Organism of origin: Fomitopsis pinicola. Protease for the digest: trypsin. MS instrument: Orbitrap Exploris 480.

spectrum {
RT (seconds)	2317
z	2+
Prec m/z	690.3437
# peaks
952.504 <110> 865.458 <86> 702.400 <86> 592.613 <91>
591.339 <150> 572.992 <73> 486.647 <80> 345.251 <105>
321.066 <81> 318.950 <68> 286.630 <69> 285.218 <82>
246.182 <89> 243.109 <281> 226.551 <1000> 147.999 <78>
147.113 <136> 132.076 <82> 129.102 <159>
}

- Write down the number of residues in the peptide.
  Length: 13 residues.

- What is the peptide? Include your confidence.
  GGQANSYDEIVVK - 99%

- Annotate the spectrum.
  y1-H2O at 129.10, y1 at 147.11, b3 at 243.11, y2 at 246.18, y3 at 345.25, y6 at 702.40, y7 at 865.46, y8 at 952.50

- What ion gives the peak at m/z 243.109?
  The signal at m/z 243.109 corresponds to b3, namely the first 3 residues (GGQ), charge 1+.

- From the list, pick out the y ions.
  y1, y2, y3, y6, y7 and y8.

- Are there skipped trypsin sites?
  None were missed.

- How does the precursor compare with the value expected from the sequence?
  The m/z calculates to 690.3437, so the error is 0.0 ppm.